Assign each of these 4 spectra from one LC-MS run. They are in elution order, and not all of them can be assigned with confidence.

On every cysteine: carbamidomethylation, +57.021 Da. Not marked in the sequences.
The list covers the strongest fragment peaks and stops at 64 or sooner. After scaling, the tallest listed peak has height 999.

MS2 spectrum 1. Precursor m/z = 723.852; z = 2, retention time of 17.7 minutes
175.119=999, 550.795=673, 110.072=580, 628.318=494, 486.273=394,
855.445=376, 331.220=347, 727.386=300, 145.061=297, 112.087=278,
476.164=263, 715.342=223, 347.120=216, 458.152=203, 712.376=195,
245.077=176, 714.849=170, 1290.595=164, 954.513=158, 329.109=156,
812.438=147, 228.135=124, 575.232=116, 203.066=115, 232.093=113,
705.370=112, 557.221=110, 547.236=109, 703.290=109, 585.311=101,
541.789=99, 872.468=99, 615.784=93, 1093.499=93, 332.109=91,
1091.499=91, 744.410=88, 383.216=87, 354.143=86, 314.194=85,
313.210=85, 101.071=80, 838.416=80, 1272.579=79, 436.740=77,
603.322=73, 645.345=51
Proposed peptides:
1. SGSDEVQVGQERR (99%)
Fragment ions:
175.119=999 "y1", 550.795=673 "y9^2", 110.072=580 "unassigned", 628.318=494 "y5-NH3", 486.273=394 "y8^2",
855.445=376 "y7-NH3", 331.220=347 "y2", 727.386=300 "y6-NH3", 145.061=297 "b2", 112.087=278 "imm(R-NH3)",
476.164=263 "b5", 715.342=223 "parent-NH3^2", 347.120=216 "b4", 458.152=203 "b5-H2O", 712.376=195 "unassigned",
245.077=176 "int. DE", 714.849=170 "parent-H2O^2", 1290.595=164 "unassigned", 954.513=158 "y8-NH3", 329.109=156 "b4-H2O",
812.438=147 "unassigned", 228.135=124 "int. VQ", 575.232=116 "b6", 203.066=115 "int. SD", 232.093=113 "b3",
705.370=112 "unassigned", 557.221=110 "b6-H2O", 547.236=109 "a6", 703.290=109 "b7", 585.311=101 "unassigned",
541.789=99 "y9-H2O^2", 872.468=99 "y7", 615.784=93 "unassigned", 1093.499=93 "unassigned", 332.109=91 "int. SDE",
1091.499=91 "unassigned", 744.410=88 "y6", 383.216=87 "unassigned", 354.143=86 "unassigned", 314.194=85 "y2-NH3",
313.210=85 "y2-H2O", 101.071=80 "imm(Q)", 838.416=80 "unassigned", 1272.579=79 "b12", 436.740=77 "y7^2",
603.322=73 "unassigned", 645.345=51 "y5"

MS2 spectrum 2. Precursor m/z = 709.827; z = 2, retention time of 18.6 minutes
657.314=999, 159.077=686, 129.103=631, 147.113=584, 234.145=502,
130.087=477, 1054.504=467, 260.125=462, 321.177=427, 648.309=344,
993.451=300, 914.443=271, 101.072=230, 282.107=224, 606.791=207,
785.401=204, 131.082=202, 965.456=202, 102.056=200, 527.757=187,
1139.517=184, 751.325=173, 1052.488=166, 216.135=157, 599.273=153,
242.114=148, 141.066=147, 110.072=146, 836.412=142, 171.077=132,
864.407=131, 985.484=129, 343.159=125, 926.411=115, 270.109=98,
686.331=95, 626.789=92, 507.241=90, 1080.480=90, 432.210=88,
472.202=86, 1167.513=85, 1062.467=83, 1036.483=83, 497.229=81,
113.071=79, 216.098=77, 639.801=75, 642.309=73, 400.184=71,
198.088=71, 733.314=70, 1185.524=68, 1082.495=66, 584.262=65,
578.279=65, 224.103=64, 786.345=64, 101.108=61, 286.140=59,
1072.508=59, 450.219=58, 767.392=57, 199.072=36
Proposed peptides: no confident match

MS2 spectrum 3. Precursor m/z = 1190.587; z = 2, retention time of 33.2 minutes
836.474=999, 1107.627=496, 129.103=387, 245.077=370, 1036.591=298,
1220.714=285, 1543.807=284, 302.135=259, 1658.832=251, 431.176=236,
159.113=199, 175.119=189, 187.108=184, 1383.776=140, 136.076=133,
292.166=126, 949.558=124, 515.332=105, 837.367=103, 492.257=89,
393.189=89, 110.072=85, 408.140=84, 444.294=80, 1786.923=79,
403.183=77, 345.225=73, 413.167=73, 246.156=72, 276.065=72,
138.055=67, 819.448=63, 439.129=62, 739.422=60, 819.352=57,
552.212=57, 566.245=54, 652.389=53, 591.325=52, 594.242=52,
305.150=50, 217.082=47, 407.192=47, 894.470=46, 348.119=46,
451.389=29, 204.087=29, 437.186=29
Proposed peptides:
1. SVDEYKDCYLASIPSHAVVAR (99%)
Fragment ions:
836.474=999 "y8", 1107.627=496 "y11", 129.103=387 "unassigned", 245.077=370 "int. DE", 1036.591=298 "y10",
1220.714=285 "y12", 1543.807=284 "y14", 302.135=259 "b3", 1658.832=251 "y15", 431.176=236 "b4",
159.113=199 "a2", 175.119=189 "y1", 187.108=184 "b2", 1383.776=140 "y13", 136.076=133 "imm(Y)",
292.166=126 "int. YK", 949.558=124 "y9", 515.332=105 "y5", 837.367=103 "b7", 492.257=89 "int. PSHAV",
393.189=89 "int. PSHA", 110.072=85 "imm(H)", 408.140=84 "int. DEY", 444.294=80 "y4", 1786.923=79 "y16",
403.183=77 "a4", 345.225=73 "y3", 413.167=73 "b4-H2O", 246.156=72 "y2", 276.065=72 "int. DC",
138.055=67 "unassigned", 819.448=63 "y8-NH3", 439.129=62 "int. DCY", 739.422=60 "y7", 819.352=57 "b7-H2O",
552.212=57 "int. DCYL", 566.245=54 "a5", 652.389=53 "y6", 591.325=52 "int. PSHAVV", 594.242=52 "b5",
305.150=50 "unassigned", 217.082=47 "int. DE-CO", 407.192=47 "int. YKD", 894.470=46 "unassigned", 348.119=46 "unassigned",
451.389=29 "unassigned", 204.087=29 "unassigned", 437.186=29 "int. CYL"

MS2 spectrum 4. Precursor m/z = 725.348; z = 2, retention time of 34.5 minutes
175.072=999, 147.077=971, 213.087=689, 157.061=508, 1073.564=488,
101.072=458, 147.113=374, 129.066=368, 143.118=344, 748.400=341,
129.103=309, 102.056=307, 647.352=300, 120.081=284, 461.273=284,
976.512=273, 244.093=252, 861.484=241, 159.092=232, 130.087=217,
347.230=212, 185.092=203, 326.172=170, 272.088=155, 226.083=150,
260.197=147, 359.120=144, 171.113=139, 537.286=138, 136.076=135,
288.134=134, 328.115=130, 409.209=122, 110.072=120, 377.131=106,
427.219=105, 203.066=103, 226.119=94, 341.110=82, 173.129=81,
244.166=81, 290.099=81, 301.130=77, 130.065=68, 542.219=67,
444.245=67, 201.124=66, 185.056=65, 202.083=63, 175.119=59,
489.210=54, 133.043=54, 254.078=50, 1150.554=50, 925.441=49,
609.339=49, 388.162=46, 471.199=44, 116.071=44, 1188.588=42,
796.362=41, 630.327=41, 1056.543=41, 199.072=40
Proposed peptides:
1. SSSDPDLTWNSLK (99%)
Fragment ions:
175.072=999 "b2", 147.077=971 "a2", 213.087=689 "int. DP", 157.061=508 "b2-H2O", 1073.564=488 "y9",
101.072=458 "unassigned", 147.113=374 "y1", 129.066=368 "unassigned", 143.118=344 "unassigned", 748.400=341 "y6",
129.103=309 "y1-H2O", 102.056=307 "unassigned", 647.352=300 "y5", 120.081=284 "unassigned", 461.273=284 "y4",
976.512=273 "y8", 244.093=252 "b3-H2O", 861.484=241 "y7", 159.092=232 "imm(W)", 130.087=217 "y1-NH3",
347.230=212 "y3", 185.092=203 "int. DP-CO", 326.172=170 "int. PDL", 272.088=155 "int. SSD-H2O", 226.083=150 "unassigned",
260.197=147 "y2", 359.120=144 "b4-H2O", 171.113=139 "unassigned", 537.286=138 "y9^2", 136.076=135 "unassigned",
288.134=134 "int. TW", 328.115=130 "int. DPD", 409.209=122 "unassigned", 110.072=120 "unassigned", 377.131=106 "b4",
427.219=105 "int. PDLT", 203.066=103 "int. SD", 226.119=94 "unassigned", 341.110=82 "unassigned", 173.129=81 "int. SL-CO",
244.166=81 "unassigned", 290.099=81 "int. SSD", 301.130=77 "int. WN", 130.065=68 "unassigned", 542.219=67 "unassigned",
444.245=67 "y4-NH3", 201.124=66 "int. SL", 185.056=65 "int. SD-H2O", 202.083=63 "int. NS", 175.119=59 "unassigned",
489.210=54 "int. TWNS", 133.043=54 "unassigned", 254.078=50 "unassigned", 1150.554=50 "unassigned", 925.441=49 "unassigned",
609.339=49 "unassigned", 388.162=46 "int. WNS", 471.199=44 "unassigned", 116.071=44 "unassigned", 1188.588=42 "y10",
796.362=41 "unassigned", 630.327=41 "y5-NH3", 1056.543=41 "y9-NH3", 199.072=40 "unassigned"

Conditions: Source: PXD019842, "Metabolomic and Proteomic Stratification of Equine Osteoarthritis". Organism of origin: Equus caballus. The sample: material: synovial fluid; extract: native (no depletion). The digestion used trypsin. Note that the instrument was Q Exactive.